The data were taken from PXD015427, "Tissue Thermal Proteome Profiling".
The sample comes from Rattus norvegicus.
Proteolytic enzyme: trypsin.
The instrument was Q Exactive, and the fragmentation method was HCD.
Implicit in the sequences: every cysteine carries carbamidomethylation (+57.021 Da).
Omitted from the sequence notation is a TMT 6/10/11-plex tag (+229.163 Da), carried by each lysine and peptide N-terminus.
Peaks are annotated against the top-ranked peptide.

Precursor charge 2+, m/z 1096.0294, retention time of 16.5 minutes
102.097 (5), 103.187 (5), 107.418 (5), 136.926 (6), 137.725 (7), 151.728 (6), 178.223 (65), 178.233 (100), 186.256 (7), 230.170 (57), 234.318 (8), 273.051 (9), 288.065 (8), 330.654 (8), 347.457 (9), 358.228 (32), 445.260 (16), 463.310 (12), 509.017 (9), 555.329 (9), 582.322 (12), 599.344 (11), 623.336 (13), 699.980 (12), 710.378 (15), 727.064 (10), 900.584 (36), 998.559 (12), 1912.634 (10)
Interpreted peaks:
463.31  y2 +SK
623.34  y3 +C
358.23  b1 +Q
445.26  b2 +S
582.32  b3 +H
710.38  b4 +Q
230.17  cleaved tag
Putative peptide: QSHQTGHFGCQACSK
Probability: 90%
PTMs: only the fixed ones | Theoretical neutral mass: 2190.0464 Da | Matched intensity: 30% | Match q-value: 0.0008 | From protein: Zinc finger protein 646 (Zfp646, A0ABK0M1T0) | Residues: 1283-1297 | Neutral mass: 2190.044 Da | Order not shown by the fragments: T5-A12, S14-K15